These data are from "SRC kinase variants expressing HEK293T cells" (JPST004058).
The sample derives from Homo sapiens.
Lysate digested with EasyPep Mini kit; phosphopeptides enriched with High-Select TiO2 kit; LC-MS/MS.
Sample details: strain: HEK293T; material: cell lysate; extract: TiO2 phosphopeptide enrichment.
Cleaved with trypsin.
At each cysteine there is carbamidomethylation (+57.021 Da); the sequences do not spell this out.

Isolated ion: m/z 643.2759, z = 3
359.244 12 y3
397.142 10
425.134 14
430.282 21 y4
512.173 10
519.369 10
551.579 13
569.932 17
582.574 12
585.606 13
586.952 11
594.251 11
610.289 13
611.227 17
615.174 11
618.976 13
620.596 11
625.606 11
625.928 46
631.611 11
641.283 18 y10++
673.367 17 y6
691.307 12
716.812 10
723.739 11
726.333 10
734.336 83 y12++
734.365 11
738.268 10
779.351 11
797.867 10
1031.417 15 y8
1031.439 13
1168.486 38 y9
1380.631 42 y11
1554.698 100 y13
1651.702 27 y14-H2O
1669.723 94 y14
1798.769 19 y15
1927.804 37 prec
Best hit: EEDSSVIHY[+79.9663]DNEAIAR 99%
Chemical formula: C77H119N22O34P
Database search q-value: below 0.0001
Organism: Homo sapiens
Residues the ladder does not order: Y9-D10, N11-E12, I14-R16